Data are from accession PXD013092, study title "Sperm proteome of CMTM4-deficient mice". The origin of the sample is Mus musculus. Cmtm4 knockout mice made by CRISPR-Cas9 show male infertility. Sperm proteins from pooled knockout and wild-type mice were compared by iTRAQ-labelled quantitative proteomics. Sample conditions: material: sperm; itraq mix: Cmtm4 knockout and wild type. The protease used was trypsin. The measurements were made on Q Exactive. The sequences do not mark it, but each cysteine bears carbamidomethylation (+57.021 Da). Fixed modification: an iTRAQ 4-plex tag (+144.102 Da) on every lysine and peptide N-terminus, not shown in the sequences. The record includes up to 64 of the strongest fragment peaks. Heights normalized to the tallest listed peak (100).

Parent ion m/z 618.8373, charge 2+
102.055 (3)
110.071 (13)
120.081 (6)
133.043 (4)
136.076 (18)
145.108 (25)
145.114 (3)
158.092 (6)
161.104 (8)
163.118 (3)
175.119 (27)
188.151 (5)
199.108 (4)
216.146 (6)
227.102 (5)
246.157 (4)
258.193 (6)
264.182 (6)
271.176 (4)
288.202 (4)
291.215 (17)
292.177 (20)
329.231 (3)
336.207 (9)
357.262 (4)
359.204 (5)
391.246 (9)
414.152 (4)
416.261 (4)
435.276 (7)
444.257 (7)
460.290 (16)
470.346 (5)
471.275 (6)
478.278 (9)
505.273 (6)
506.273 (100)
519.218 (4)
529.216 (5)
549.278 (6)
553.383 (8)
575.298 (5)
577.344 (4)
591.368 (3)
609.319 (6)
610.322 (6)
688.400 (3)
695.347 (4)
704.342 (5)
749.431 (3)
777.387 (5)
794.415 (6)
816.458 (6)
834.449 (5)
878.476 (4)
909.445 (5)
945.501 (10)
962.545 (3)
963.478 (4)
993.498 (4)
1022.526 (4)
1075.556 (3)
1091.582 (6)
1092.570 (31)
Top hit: FEQLDTAIR, 98%
Elemental formula: C52[13C]3H89N14[15N]O17; Monoisotopic mass: 1235.6632 Da; Precursor mass error: -2.5 ppm; Intensity explained: 28%; Backbone bonds with an ion: 6 of 8; Protein match: ATP-binding cassette sub-family D member 2 (Abcd2, Q61285); Residues: 686-694; Precursor neutral mass: 1235.660 Da
Peak identities: E immonium 102.06, F immonium 120.08, cleaved tag 145.11, y1-NH3 158.09, y1 175.12, a1 264.18, y2-NH3 271.18, y2 288.20, b1 292.18, y4 460.29, b3 549.28, precursor-NH3++ 610.32, y6 688.40, b5 777.39, y7 816.46, y8 945.50